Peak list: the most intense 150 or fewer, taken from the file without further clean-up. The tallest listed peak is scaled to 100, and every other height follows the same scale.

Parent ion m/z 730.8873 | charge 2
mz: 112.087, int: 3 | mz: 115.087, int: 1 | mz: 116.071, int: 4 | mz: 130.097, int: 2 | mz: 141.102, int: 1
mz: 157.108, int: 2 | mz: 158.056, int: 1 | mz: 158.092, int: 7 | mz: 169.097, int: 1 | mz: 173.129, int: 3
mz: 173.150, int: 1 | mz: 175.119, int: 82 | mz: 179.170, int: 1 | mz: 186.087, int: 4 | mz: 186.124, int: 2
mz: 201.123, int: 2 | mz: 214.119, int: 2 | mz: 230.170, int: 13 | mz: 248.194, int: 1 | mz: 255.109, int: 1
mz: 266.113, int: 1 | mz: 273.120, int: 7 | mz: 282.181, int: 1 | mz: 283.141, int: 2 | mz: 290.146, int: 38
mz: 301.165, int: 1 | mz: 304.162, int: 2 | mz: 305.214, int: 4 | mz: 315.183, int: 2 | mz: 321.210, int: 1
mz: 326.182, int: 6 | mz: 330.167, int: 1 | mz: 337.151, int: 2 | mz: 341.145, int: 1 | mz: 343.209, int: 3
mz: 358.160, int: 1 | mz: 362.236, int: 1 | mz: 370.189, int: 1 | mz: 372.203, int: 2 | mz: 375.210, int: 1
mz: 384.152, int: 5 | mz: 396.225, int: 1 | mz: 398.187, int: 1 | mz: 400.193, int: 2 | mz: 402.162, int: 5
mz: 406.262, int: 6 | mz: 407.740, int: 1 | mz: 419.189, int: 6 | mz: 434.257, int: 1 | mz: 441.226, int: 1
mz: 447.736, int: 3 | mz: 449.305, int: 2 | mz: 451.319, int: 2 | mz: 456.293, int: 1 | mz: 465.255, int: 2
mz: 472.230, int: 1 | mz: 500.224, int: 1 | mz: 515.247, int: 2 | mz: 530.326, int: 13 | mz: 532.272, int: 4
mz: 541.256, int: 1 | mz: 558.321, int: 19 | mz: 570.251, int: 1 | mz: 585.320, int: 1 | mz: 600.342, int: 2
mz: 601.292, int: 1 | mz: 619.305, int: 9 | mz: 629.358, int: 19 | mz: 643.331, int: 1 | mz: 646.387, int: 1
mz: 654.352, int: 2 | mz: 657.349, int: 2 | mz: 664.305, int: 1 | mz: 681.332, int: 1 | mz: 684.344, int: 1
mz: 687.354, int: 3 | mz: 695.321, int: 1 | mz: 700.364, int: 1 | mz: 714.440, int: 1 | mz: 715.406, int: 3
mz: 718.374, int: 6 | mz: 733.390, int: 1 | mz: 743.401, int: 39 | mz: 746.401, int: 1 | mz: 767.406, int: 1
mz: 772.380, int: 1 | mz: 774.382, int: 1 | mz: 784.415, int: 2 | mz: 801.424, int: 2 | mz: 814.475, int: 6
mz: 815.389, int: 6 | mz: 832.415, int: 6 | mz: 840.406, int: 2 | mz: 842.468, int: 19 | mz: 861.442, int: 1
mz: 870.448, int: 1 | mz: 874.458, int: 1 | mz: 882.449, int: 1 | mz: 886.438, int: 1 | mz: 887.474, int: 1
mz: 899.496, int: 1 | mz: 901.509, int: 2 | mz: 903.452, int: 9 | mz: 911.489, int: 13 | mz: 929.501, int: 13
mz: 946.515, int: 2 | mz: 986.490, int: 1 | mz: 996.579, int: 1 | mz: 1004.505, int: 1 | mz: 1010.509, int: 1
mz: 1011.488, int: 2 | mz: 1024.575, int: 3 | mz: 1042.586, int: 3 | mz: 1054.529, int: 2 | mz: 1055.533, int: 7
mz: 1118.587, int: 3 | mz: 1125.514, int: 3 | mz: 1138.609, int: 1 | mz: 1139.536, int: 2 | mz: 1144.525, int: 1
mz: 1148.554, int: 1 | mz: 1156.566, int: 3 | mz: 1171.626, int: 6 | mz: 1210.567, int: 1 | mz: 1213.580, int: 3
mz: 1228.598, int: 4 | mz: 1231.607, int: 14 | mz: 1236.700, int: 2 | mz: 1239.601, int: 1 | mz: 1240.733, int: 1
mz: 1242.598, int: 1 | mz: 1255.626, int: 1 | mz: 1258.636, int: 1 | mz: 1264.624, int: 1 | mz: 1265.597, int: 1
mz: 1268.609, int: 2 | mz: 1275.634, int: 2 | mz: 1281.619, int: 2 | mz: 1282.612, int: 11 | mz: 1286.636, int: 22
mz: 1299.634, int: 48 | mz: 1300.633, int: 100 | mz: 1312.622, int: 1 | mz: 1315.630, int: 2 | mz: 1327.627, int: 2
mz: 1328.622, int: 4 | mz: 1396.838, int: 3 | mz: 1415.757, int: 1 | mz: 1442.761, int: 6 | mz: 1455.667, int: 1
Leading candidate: (tmtpro)-D(-h2o)GVANVSIEDR
ID confidence: 85%
Formula: C55[13C]7H102N16[15N]2O22
Mass error: +0.6 ppm
Intensity explained: 49%
Bonds covered: 8 of 10
Taxon: Mus musculus
Measured neutral mass: 1459.760 Da
Peak labels: Imm-R-NH3 112.087, y1-H2O 157.108, y1-NH3 158.092, internal SI-CO 173.129, y1 175.119, internal AN 186.087, internal NV-CO 186.124, internal SI 201.123, internal NV 214.119, y2-NH3 273.120, y2 290.146, whole tag 305.214, internal SIE 330.167, internal IED 358.160, y3-NH3 402.162, y3 419.189, y4-NH3 515.247, a3 530.326, y4 532.272, b3 558.321, y5-H2O 601.292, y5 619.305, b4 629.358, y6-H2O 700.364, a5 715.406, y6 718.374, b5 743.401, a6 814.475, y7-NH3 815.389, y7 832.415, b6 842.468, a7 901.509, y8 903.452, b7-H2O 911.489, b7 929.501, b8-H2O 1024.575, b8 1042.586, b9 1171.626

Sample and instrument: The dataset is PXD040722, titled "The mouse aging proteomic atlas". Material from Mus musculus was analysed. enzyme=trypsin. MS instrument: Orbitrap Fusion Lumos.